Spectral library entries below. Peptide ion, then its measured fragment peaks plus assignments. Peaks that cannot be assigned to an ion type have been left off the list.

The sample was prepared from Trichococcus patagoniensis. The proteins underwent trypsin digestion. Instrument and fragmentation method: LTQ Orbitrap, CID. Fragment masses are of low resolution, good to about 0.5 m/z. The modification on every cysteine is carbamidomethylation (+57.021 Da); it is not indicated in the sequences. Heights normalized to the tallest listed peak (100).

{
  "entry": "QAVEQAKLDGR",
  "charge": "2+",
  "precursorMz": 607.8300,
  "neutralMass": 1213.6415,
  "mz_values": [232.3,508.3,599.2,659.3,965.3,966.5,983.5],
  "intensity_values": [6,2,100,2,5,7,6],
  "ion": ["y2","y9^2","parent-H2O^2","y6","b9-H2O","b9-NH3","b9"]
}
Est. probability: 99%

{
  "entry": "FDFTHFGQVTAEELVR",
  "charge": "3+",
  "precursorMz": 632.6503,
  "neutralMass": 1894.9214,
  "mz_values": [274.2,409.3,490.7,516.3,531.2,540.1,581.8,590.5,617.2,645.0,690.8,716.2,802.9,811.6,817.4,861.2,980.3,1079.2,1180.3],
  "intensity_values": [9,30,19,26,12,50,22,37,33,30,28,66,9,67,100,35,22,38,10],
  "ion": ["y2","y7^2","b8^2","y4","b9-H2O^2","b9^2","b10-H2O^2","b10^2","b11-H2O^2","y5","b12^2","y6","b14-H2O^2","b14^2","y7 or y14^2","b15^2","b8","b9","b10"]
}
Est. probability: 99%

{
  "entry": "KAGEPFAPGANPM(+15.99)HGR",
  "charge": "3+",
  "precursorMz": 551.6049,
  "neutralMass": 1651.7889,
  "mz_values": [307.3,364.2,386.0,463.7,476.8,520.7,585.8,613.2,614.3,630.3,634.4,699.0,701.1,702.3,711.4,727.4,730.9,762.7,855.0,926.2,927.2,952.1,1040.3,1041.5],
  "intensity_values": [41,9,10,14,87,9,7,100,8,17,76,8,75,21,7,67,14,78,18,15,7,30,27,6],
  "ion": ["y5^2","y6^2","b4","b10^2","y9^2","b11^2","y11^2","y5","y5 13C","b6","y12^2","y13^2","b7","b7 13C","b14^2","y14^2","b15-H2O^2","y15^2","y8 or b9","b10","b10 13C","y9","b11","b11 13C"]
}
Est. probability: 99%